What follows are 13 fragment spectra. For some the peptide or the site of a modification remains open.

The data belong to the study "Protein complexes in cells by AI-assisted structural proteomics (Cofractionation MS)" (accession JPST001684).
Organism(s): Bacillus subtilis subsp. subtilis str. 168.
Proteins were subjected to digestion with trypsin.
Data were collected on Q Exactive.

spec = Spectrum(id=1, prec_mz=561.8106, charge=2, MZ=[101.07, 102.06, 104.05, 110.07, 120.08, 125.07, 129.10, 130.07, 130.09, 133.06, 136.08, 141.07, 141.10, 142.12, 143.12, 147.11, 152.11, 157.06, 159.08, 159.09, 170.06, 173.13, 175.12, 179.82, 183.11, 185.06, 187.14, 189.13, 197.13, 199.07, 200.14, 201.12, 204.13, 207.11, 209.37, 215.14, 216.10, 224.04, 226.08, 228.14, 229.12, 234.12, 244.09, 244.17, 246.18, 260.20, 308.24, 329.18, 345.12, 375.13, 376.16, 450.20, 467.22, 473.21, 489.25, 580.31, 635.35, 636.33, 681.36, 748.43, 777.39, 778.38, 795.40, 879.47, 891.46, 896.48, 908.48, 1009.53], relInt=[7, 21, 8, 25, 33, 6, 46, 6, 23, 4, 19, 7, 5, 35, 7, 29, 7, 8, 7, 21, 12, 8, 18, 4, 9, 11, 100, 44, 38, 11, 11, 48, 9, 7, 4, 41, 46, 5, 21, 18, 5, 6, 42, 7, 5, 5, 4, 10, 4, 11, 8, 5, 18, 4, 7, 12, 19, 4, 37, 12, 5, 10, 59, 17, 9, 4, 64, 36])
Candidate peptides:
1. ITLNTLYER (secure)
Peak identities:
187.14  a2
908.48  y7
795.40  y6
215.14  b2
197.13  b2-H2O
681.36  y5
1009.53  y8
102.06  imm E
136.08  imm Y
175.12  y1
467.22  y3
580.31  y4
778.38  y6-NH3
329.18  TLN internal
891.46  y7-NH3
450.20  y3-NH3
777.39  y6-H2O

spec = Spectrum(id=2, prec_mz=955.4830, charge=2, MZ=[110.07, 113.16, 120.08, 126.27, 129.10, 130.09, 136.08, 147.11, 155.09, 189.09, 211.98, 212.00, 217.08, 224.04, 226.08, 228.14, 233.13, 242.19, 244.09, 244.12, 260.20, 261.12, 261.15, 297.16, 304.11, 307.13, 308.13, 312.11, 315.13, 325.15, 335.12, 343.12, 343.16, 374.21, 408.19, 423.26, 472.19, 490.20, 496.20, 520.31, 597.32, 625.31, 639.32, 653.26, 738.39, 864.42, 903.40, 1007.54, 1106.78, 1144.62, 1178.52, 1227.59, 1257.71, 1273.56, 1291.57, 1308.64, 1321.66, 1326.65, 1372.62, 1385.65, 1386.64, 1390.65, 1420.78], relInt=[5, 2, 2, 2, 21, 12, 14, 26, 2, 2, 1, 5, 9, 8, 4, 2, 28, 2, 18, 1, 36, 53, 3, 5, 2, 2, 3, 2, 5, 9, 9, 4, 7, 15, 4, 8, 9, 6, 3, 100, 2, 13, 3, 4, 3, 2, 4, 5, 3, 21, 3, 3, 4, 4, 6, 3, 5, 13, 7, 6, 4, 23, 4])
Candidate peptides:
1. ENVM[+15.9949]YIHC[+71.0371]TLVPYIK (probable)
Peak identities:
520.31  y4
261.12  PY internal
260.20  y2
233.13  PY-CO internal
147.11  y1
1390.65  b11
129.10  y1-H2O
1144.62  y9
244.09  b2
374.21  PYI internal
136.08  imm Y
1326.65  b11-CH4SO
130.09  y1-NH3
325.15  b3-H2O
472.19  b4-H2O
423.26  y3
343.16  b3
1372.62  b11-H2O
490.20  b4
1291.57  b10
110.07  imm H
1007.54  y8
1257.71  y10
1420.78  y11
653.26  b5
226.08  b2-H2O
1273.56  b10-H2O
903.40  b7
1227.59  b10-CH4SO
242.19  y2-H2O
312.11  HC[+71.0371] internal

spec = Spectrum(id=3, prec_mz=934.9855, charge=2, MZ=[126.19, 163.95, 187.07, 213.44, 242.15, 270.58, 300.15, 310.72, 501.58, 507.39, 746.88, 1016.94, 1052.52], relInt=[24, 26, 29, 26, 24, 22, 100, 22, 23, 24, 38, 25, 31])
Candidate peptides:
1. EGIIQYLSSDLFEGIGK (uncertain)
Peak identities:
300.15  b3
1052.52  y10
187.07  b2

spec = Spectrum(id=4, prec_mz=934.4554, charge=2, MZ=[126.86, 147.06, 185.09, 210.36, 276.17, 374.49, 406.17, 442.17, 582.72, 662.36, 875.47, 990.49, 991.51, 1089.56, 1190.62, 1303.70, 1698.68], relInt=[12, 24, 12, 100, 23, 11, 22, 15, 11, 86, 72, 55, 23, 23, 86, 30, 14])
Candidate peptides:
1. TTGC[+71.0371]MITVDGGVPAAFTR (probable)
Peak identities:
662.36  y6
1190.62  y12
875.47  y9
990.49  y10
1303.70  y13
1089.56  y11
276.17  y2
185.09  b2-H2O

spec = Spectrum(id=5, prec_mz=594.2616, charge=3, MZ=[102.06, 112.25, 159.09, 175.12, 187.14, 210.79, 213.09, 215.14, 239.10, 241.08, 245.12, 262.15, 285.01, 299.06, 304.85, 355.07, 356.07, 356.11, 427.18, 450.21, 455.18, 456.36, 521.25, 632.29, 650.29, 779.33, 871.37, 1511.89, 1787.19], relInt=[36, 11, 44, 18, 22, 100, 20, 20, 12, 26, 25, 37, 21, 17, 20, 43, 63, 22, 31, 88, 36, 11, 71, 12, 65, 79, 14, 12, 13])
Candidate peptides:
1. EEDVWETLEEAGMSR (probable)
Peak identities:
450.21  y4
779.33  y7
521.25  y5
650.29  y6
159.09  imm W
262.15  y2
455.18  b4-H2O
102.06  a1
241.08  b2-H2O
245.12  y2-NH3
187.14  TL-CO internal
215.14  TL internal
175.12  y1

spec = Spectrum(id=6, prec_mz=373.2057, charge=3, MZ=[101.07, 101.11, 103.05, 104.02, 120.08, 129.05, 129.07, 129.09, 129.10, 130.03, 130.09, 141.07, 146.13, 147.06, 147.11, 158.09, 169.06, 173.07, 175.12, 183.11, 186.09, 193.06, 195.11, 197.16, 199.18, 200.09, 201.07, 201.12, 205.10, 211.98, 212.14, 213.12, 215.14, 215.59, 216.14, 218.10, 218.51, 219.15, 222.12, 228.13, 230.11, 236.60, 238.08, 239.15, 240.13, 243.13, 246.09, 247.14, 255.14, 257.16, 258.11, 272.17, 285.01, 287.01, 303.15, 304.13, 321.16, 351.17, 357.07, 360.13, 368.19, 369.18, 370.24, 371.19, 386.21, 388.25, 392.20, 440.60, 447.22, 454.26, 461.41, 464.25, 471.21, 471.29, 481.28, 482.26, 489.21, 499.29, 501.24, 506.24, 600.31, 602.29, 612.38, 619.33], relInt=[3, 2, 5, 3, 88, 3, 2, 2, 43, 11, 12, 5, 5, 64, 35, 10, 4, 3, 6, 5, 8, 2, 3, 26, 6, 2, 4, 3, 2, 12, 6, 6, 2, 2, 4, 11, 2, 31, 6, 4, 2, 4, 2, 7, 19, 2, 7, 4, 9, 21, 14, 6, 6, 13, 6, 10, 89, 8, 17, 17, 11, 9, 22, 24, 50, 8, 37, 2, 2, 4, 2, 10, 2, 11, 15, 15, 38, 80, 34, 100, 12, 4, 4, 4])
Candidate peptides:
1. KQELINAC[+71.0371]K (probable)
Peak identities:
506.24  y4
321.16  y2
120.08  b2-H2O 2+
499.29  b4
386.21  b3
129.10  y1-H2O
489.21  y4-NH3
392.20  y3
147.11  y1
371.19  QEL internal
257.16  b2
240.13  b2-NH3
360.13  NAC[+71.0371] internal
481.28  b4-H2O
482.26  b4-NH3
258.11  QE internal
130.09  y1-NH3
471.29  a4
368.19  b3-H2O
218.10  AC[+71.0371]-CO internal
158.09  NA-CO internal
304.13  y2-NH3
186.09  NA internal
246.09  AC[+71.0371] internal
239.15  b2-H2O
303.15  y2-H2O
228.13  IN internal
619.33  y5
612.38  b5
602.29  y5-NH3
101.07  imm Q
215.14  EL-CO internal
101.11  a1
243.13  EL internal
230.11  QE-CO internal

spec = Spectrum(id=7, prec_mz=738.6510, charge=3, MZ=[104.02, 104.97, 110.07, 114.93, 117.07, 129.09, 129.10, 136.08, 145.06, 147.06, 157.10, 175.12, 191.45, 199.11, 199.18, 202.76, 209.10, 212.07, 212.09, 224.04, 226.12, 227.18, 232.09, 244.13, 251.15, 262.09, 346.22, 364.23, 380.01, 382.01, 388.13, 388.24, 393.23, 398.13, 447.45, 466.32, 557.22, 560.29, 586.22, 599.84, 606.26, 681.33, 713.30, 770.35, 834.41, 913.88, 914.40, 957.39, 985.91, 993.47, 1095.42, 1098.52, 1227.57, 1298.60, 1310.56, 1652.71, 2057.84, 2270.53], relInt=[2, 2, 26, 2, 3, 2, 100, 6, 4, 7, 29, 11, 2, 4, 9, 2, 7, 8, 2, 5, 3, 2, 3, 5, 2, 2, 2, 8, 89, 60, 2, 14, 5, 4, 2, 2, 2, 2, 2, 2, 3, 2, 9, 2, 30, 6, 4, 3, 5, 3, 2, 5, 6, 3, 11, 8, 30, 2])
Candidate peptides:
1. RETDNGHDVFESFEQM(+15.99)EK (uncertain)
Peak identities:
129.10  y1-H2O
2057.84  y17
110.07  imm H
914.40  y7

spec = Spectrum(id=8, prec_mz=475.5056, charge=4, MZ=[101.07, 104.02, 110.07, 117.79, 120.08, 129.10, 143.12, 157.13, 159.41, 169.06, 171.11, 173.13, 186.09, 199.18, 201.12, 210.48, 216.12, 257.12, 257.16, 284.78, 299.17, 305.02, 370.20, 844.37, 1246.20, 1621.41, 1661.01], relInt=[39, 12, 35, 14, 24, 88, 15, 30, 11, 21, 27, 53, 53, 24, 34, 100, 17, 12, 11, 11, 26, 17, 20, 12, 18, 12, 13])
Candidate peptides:
1. LGQAIISLMKDESTHQK (probable)
Peak identities:
129.10  y1-H2O
101.07  imm Q
110.07  imm H
171.11  b2
299.17  b3
370.20  b4
143.12  a2
844.37  y7
257.16  y2-H2O

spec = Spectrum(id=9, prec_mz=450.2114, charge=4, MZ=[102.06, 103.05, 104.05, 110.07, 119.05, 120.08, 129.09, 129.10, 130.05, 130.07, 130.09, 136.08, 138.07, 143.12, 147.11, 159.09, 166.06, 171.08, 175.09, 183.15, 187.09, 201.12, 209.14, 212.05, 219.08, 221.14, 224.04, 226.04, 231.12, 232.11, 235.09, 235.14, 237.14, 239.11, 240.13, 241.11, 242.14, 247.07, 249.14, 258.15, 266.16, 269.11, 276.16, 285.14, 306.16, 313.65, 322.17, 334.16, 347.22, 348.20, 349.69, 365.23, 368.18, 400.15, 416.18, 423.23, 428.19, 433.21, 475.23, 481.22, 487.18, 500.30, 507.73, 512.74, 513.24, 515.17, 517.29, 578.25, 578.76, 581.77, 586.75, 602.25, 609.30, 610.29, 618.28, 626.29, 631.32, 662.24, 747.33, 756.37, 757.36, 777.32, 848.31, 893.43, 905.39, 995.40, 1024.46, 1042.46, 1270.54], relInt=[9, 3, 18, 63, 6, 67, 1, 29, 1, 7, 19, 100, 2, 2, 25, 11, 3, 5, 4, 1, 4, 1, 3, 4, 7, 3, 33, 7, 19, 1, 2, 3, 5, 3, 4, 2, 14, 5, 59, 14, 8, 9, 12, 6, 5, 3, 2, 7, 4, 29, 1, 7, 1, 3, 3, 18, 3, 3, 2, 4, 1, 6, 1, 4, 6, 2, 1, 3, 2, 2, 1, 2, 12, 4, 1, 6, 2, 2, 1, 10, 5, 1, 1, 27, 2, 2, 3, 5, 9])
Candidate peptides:
1. KHVYDMMHFWFEK (secure)
Peak identities:
136.08  imm Y
120.08  imm F
110.07  imm H
249.14  b2-NH3
129.10  y1-H2O
348.20  b3-NH3
893.43  y6
147.11  y1
130.09  y1-NH3
423.23  y3
104.05  imm M
258.15  y2-H2O
609.30  y4
276.16  y2
159.09  imm W
756.37  y5
269.11  MH internal
1270.54  y9
102.06  imm E
266.16  b2
130.07  y2-NH3 2+
334.16  FW internal
219.08  DM-CO internal
365.23  b3
285.14  HF internal
626.29  b5-NH3
1042.46  b8
237.14  HV internal
306.16  FW-CO internal
247.07  DM internal
347.22  b3-H2O
512.74  y7 2+
481.22  FWF internal
416.18  MHF internal
209.14  HV-CO internal
578.25  y8 2+
313.65  b5-NH3 2+
400.15  MMH internal
322.17  b5 2+
241.11  MH-CO internal
602.25  MHFW internal
618.28  HFWF internal

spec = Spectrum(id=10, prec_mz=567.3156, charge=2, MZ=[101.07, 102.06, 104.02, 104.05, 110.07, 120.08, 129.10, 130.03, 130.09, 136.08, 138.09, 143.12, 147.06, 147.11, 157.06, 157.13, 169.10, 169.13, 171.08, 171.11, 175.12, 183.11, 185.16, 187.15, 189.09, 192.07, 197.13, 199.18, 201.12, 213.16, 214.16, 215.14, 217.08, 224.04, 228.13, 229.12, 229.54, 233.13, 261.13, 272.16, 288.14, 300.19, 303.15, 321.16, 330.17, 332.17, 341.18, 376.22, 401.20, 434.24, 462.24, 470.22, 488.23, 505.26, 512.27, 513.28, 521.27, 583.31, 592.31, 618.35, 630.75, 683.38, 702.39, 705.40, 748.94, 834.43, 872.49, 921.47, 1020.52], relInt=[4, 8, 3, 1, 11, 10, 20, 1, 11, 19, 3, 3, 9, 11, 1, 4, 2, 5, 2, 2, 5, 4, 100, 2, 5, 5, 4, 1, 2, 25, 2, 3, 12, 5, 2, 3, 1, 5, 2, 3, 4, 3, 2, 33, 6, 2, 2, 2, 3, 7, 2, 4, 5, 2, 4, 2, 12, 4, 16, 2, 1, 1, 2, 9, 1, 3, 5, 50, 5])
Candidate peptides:
1. IVSELASLC[+71.0371]K (probable)
Peak identities:
185.16  a2
921.47  y8
321.16  y2
213.16  b2
129.10  y1-H2O
592.31  y5
521.27  y4
217.08  SE internal
130.09  y1-NH3
147.11  y1
705.40  y6
102.06  imm E
434.24  y3
330.17  SEL internal
189.09  SE-CO internal
288.14  LC[+71.0371] internal
183.11  SL-H2O internal
300.19  b3
401.20  SELA internal
834.43  y7
272.16  LAS internal
201.12  SL internal
303.15  y2-H2O

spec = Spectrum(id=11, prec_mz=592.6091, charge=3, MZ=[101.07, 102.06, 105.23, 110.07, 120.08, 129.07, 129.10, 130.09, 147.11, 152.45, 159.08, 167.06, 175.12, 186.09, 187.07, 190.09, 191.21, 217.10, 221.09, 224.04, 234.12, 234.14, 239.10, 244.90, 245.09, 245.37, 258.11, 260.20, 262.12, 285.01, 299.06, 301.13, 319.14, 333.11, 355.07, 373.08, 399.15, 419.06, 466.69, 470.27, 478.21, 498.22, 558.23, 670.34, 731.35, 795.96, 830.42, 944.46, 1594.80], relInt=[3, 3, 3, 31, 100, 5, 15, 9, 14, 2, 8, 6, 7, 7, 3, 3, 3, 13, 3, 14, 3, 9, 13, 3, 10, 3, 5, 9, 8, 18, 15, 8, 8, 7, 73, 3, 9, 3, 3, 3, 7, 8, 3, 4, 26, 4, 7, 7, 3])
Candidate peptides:
1. FNGQGAEQNVSC[+71.0371]HVSK (probable)
Peak identities:
120.08  imm F
110.07  imm H
731.35  y6
129.10  y1-H2O
147.11  y1
245.09  b2-NH3
234.14  y2
130.09  y1-NH3
399.15  SC[+71.0371]H internal
301.13  b3-H2O
319.14  b3
262.12  b2
830.42  y7
186.09  GQ internal
944.46  y8
129.07  GA internal
258.11  EQ internal
470.27  y4
102.06  imm E
558.23  b6-NH3
234.12  a2
101.07  imm Q

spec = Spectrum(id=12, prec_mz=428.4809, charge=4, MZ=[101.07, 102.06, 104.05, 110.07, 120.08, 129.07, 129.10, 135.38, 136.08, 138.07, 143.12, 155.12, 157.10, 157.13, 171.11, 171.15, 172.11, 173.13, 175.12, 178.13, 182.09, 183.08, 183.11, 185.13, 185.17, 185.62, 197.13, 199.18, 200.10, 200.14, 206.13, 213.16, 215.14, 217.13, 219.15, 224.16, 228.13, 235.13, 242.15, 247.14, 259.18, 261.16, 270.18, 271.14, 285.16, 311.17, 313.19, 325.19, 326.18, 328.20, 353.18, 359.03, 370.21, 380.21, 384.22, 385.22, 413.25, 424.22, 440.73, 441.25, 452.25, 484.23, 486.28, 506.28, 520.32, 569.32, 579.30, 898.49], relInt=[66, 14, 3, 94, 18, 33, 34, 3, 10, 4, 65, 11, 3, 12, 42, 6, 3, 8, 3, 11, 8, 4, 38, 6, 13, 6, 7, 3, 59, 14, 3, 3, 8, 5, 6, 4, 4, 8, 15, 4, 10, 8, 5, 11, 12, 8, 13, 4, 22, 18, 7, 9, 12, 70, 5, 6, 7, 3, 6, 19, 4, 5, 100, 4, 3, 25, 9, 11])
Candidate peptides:
1. QVTLEELESIHERK (probable)
Peak identities:
110.07  imm H
101.07  a1
129.10  y1-H2O
569.32  y4
102.06  imm E
200.14  a2
285.16  y4 2+
898.49  y7
311.17  b3-H2O
440.73  y7-H2O 2+
385.22  y6 2+
228.13  b2
506.28  y8 2+

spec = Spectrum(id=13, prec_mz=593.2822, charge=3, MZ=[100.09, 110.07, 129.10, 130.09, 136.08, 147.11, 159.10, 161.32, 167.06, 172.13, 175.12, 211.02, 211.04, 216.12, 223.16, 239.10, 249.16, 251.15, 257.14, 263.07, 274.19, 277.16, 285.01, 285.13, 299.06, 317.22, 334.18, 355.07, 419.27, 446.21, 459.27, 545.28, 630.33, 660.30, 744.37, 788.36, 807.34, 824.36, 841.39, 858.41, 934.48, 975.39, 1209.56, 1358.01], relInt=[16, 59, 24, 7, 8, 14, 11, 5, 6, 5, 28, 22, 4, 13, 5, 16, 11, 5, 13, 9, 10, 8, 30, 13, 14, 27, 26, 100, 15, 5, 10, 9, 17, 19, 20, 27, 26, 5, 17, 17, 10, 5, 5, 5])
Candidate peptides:
1. KGEMVDM(+15.99)INNGNGQVR (secure)
Peak identities:
175.12  y1
788.36  y14-NH3 2+
807.34  b7
744.37  y7
660.30  b6
630.33  y6
858.41  y8
841.39  y8-NH3
459.27  y4
274.19  y2
545.28  b5
446.21  b4